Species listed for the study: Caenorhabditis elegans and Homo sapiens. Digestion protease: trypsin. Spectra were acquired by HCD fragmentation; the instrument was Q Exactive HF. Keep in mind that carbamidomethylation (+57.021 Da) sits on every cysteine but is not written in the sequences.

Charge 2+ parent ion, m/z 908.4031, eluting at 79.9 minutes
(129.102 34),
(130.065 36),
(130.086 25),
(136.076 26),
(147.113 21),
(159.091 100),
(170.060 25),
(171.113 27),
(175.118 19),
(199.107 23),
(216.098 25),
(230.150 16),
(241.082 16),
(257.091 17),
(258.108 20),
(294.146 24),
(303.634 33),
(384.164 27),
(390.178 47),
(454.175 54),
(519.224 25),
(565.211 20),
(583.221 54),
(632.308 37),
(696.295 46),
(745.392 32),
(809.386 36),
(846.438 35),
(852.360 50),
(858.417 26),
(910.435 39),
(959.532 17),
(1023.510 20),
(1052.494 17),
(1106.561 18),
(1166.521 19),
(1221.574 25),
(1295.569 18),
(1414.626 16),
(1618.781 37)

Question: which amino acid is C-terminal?
K = lysine.

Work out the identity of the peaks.
* 129.102 = y1-H2O
* 130.086 = y1-NH3
* 147.113 = y1
* 159.091 = immonium W
* 216.098 = SQ internal
* 230.150 = y2-CH4SO
* 258.108 = QE internal
* 294.146 = y2
* 384.164 = b3-H2O
* 390.178 = y3-CH4SO
* 454.175 = y3
* 519.224 = y4-CH4SO
* 565.211 = y4-H2O
* 583.221 = y4
* 632.308 = y5-CH4SO
* 696.295 = y5
* 745.392 = y6-CH4SO
* 809.386 = y6
* 846.438 = y7-CH4SO
* 910.435 = y7
* 1023.510 = y8
* 1106.561 = y9-CH4SO
* 1221.574 = y10-CH4SO
* 1414.626 = y11

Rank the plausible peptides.
WSQEDM[Oxidation]LTLLECM[Oxidation]K
Probability correct: 99%

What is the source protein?
Nucleolar transcription factor 1 (UBTF, P17480, Homo sapiens), residues 22 to 35.

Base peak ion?
The annotation at m/z 159.091 is immonium W, which stands for the immonium ion of tryptophan.